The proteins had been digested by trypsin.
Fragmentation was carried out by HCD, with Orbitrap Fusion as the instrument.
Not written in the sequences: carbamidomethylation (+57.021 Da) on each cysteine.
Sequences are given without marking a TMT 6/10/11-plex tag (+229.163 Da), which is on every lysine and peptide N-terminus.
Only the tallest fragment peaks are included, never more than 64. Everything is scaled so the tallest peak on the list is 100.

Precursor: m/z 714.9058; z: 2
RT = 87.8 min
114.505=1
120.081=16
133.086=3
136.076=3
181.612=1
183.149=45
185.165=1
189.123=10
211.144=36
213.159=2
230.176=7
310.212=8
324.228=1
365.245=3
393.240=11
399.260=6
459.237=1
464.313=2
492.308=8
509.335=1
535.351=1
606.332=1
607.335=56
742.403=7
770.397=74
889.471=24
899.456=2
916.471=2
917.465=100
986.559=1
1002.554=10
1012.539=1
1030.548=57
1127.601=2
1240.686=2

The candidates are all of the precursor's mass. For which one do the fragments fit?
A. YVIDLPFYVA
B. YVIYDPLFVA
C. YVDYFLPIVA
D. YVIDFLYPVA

Answer C: YVDYFLPIVA.

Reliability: 0.99
Peak labels:
Imm-F: 120.081
Imm-Y: 136.076
int LP-28: 183.149
int IV-28: 185.165
y2: 189.123
int LP: 211.144
int IV: 213.159
int PIV: 310.212
int LPI: 324.228
a1: 365.245
b1: 393.240
y4: 399.260
a2: 464.313
b2: 492.308
b3: 607.335
a4: 742.403
b4: 770.397
a5: 889.471
b5-18: 899.456
b5: 917.465
a6: 1002.554
b6-18: 1012.539
b6: 1030.548
b7: 1127.601
b8: 1240.686